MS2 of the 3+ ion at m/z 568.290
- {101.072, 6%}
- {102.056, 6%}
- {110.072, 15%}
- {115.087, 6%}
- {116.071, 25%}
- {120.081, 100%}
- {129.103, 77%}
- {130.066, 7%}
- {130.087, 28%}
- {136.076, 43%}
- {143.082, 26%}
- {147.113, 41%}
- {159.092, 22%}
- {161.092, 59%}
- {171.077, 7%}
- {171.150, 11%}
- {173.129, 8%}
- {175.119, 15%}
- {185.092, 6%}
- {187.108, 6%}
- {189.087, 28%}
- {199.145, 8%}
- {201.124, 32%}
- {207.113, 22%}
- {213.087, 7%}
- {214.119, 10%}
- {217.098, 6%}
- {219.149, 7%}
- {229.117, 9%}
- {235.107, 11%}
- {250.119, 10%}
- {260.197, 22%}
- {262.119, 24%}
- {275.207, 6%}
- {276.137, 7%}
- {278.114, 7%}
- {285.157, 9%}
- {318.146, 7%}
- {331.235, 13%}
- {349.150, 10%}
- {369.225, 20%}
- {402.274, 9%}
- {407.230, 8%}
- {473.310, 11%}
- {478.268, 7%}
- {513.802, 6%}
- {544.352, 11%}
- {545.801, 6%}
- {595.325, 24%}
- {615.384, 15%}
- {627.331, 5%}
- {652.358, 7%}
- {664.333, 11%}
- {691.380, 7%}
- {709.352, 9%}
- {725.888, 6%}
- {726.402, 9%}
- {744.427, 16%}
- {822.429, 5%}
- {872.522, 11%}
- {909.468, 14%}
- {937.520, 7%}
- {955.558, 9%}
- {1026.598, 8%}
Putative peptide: TSFNYAM(+15.99)KEAAAAALK, 99%
Matched intensity: 68%
Backbone bonds with an ion: 12 of 15
Taxon: Homo sapiens
Precursor neutral mass: 1701.848 Da
Ions assigned:
102.06,Imm-E
115.09,int AA-CO
120.08,Imm-F
129.10,y1-H2O
130.09,y1-NH3
136.08,Imm-Y
143.08,int AA
147.11,y1
161.09,a2
171.08,b2-H2O
189.09,b2
207.11,int SF-CO
214.12,int AAA
217.10,int SF-H2O
235.11,int SF
250.12,int NY-CO
260.20,y2
262.12,int FN
276.14,int M(+15.99)K
278.11,int NY
285.16,int AAAA
318.15,b3-H2O
331.24,y3
349.15,int SFN
402.27,y4
473.31,y5
513.80,y11-CH4SO²⁺
544.35,y6
545.80,y11²⁺
615.38,y7
627.33,y12²⁺
744.43,y8
872.52,y9
955.56,y10-CH4SO
1026.60,y11-CH4SO

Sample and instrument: Organism: Homo sapiens. The protease used was trypsin. Fragmentation used: HCD.